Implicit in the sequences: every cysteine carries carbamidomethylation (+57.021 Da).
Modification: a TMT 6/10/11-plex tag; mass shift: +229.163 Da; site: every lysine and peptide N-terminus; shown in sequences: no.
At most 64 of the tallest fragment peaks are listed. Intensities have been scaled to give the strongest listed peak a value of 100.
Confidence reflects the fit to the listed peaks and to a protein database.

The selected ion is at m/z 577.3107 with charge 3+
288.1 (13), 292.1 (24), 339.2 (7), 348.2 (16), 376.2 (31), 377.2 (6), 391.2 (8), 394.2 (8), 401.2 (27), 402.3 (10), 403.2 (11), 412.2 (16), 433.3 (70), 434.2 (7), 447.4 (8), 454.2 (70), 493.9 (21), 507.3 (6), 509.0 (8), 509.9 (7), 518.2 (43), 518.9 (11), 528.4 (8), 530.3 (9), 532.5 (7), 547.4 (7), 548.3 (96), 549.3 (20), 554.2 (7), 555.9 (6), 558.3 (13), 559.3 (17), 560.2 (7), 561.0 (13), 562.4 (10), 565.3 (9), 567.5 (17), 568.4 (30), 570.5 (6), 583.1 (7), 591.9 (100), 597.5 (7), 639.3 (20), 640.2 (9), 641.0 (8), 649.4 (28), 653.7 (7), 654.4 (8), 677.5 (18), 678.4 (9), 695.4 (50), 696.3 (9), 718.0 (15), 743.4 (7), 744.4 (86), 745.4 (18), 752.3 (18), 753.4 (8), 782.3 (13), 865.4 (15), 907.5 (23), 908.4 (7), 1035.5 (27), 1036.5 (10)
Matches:
1) AINSEYQFN(+0.98)GK | 99%
Theoretical neutral mass: 1728.9088 Da; Precursor mass error: +0.8 ppm; Share of listed intensity explained: 63%; Cleavages seen: 8 of 10; Protein match: Ferredoxin--NADP reductase (Synpcc7942_0978, Q31PL1); Position in protein: 276-286; Neutral mass: 1728.910 Da
Fragment annotation: 348.2 (y4²⁺); 376.2 (y1); 377.2 (y1 13C); 412.2 (y5²⁺); 433.3 (y2); 434.2 (y2 13C); 454.2 (b6²⁺); 493.9 (y6²⁺); 518.2 (b7²⁺); 528.4 (b3); 530.3 (y3-H2O); 548.3 (y3); 549.3 (y3 13C); 558.3 (y7²⁺); 591.9 (b8²⁺); 649.4 (b9²⁺); 695.4 (y4); 696.3 (y4 13C); 744.4 (b5); 745.4 (b5 13C); 907.5 (b6); 908.4 (b6 13C); 1035.5 (b7); 1036.5 (b7 13C)

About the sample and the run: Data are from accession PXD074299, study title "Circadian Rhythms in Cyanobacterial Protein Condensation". Material from Synechococcus elongatus PCC 7942 = FACHB-805 was analysed. Pellet and supernatant proteins chloroform-methanol extracted, trypsin digested, TMT labelled and fractionated; nano C18 Reprosil column, 180 min ACN gradient, Orbitrap Fusion Lumos DDA top20 HCD. Sample details: strain: PCC 7942; time: dawn; extract: soluble supernatant fraction. Protein cleavage by trypsin. Spectra from Orbitrap Fusion Lumos, fragmentation method CID. Fragment m/z values are accurate only to about 0.5.